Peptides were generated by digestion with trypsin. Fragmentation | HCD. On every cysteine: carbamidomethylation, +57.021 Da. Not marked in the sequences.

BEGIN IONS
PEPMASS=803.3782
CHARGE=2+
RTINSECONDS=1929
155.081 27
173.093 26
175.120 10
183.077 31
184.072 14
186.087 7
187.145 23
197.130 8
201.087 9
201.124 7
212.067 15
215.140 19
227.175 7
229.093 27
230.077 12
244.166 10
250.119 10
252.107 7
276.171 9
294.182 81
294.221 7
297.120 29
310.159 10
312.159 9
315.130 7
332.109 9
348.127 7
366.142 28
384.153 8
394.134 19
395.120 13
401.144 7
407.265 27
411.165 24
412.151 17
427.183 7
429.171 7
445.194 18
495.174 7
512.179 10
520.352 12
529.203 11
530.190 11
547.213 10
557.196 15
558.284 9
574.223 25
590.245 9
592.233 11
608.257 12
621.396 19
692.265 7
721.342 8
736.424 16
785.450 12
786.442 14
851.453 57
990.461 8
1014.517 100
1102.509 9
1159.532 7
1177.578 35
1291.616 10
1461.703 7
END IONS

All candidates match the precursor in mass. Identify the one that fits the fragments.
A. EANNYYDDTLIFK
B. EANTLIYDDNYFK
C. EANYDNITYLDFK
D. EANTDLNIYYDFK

Candidate A. Series b and y, matched ions: 13 for A, 4 for B, 4 for C and 4 for D.

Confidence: 99%
Fragment assignments:
173.093: a2
183.077: b2-H2O
186.087: int AN
187.145: int TL-CO
197.130: int TL-H2O
201.087: b2
215.140: int TL
227.175: int LI
229.093: int NN
276.171: y2-H2O
294.182: y2
297.120: b3-H2O
315.130: b3
332.109: int DDT
407.265: y3
411.165: b4-H2O
412.151: b4-NH3
429.171: b4
445.194: int DDTL
495.174: int YDDT
520.352: y4
574.223: b5-H2O
592.233: b5
621.396: y5
736.424: y6
851.453: y7
1014.517: y8
1177.578: y9
1291.616: y10